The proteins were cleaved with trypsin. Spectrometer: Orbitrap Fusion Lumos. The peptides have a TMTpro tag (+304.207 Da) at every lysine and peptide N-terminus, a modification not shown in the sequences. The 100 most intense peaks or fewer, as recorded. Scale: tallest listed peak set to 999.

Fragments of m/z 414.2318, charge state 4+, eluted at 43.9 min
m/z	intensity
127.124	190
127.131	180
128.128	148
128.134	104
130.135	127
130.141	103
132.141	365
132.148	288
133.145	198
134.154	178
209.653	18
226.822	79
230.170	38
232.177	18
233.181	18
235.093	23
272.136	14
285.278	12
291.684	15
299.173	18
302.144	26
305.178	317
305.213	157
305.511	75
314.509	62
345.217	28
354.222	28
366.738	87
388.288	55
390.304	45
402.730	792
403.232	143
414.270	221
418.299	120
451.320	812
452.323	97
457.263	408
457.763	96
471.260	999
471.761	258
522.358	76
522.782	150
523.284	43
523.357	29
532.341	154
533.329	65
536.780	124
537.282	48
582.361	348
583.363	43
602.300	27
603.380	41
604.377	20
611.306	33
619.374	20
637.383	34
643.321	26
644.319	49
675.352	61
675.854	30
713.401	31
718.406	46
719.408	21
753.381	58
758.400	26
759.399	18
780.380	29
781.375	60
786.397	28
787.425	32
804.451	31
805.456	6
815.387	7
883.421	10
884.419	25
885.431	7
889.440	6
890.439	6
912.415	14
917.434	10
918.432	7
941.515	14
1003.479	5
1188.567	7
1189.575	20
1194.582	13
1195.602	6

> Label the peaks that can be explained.
127.124 reporter ion
127.131 reporter ion
128.128 reporter ion
128.134 reporter ion
130.135 reporter ion
130.141 reporter ion
132.141 reporter ion
132.148 reporter ion
133.145 reporter ion
134.154 reporter ion
272.136 int. DR
291.684 y2^2
305.213 intact tag
314.509 b5^3
345.217 b3^2
390.304 a1
402.730 b4^2
403.232 b4^2 iso1
418.299 b1
451.320 y1
452.323 y1 iso1
471.260 b5^2
471.761 b5^2 iso1
533.329 b2
536.780 b6^2
537.282 b6^2 iso1
582.361 y2
583.363 y2 iso1
602.300 b7^2
713.401 y3
787.425 b4-17
804.451 b4
805.456 b4 iso1
941.515 b5

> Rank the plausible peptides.
IDRDHMMK (prob. 99%)

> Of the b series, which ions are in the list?
b1, b2, b3, b4, b5, b6 and b7.

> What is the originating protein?
Putative methyl accepting chemotaxis protein (Bd1340, Q6MNB9), residues 50 to 57.